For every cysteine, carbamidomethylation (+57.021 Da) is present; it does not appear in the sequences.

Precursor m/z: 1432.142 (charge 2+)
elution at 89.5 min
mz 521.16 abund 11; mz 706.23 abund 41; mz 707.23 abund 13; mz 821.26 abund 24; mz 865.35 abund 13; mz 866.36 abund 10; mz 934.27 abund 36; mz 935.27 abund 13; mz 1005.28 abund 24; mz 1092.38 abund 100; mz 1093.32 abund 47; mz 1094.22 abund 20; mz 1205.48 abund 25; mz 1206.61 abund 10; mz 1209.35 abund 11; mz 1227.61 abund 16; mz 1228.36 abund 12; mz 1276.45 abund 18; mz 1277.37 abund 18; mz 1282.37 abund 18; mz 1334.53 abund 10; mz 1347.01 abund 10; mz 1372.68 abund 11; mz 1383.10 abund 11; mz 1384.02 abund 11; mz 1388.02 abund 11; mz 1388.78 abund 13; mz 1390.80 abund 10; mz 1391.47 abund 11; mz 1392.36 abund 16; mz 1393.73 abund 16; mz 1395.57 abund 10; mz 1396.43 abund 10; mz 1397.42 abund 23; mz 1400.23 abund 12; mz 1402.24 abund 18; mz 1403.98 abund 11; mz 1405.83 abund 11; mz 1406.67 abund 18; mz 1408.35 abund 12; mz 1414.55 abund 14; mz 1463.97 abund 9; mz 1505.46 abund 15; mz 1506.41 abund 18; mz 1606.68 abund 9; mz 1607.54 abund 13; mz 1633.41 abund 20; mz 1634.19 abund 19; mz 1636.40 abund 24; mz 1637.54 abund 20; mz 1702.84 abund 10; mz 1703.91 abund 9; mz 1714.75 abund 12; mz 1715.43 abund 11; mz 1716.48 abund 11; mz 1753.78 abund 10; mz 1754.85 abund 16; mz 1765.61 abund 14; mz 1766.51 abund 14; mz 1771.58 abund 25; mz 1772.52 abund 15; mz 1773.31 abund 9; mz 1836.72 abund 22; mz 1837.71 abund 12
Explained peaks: y5 at 521.16 | y7 at 706.23 | y7 M+1 at 707.23 | y8 at 821.26 | y9 at 934.27 | y9 M+1 at 935.27 | y10 at 1005.28 | y11 at 1092.38 | y11 M+1 at 1093.32 | y12 at 1205.48 | y12 M+1 at 1206.61 | b12-H2O at 1209.35 | b12 at 1227.61 | y13 at 1276.45 | y14 at 1391.47 | y15 at 1505.46 | y15 M+1 at 1506.41 | y16 at 1636.40 | y16 M+1 at 1637.54 | b17-H2O at 1753.78 | y17 at 1765.61 | y17 M+1 at 1766.51 | b17 at 1771.58 | b17 M+1 at 1772.52 | y18 at 1836.72 | y18 M+1 at 1837.71
Sequences that fit:
#1 GFGFVTMASEAEMNDAISALDGQTMGGR (prob. 0.99)
Chemical formula: C119H187N33O43S3
Calculated monoisotopic mass: 2862.2623 Da
Explained intensity: 54%
Bonds covered: 13 of 27
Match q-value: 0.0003
Precursor neutral mass: 2862.269 Da
Residues the ladder does not order: G1-E10, G22-Q23, T24-R28

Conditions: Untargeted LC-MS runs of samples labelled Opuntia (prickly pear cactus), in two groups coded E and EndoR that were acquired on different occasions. Proteins were cut into peptides with trypsin. Fragmentation technique: CID. Low-resolution MS/MS; allow 0.5 m/z on fragment masses.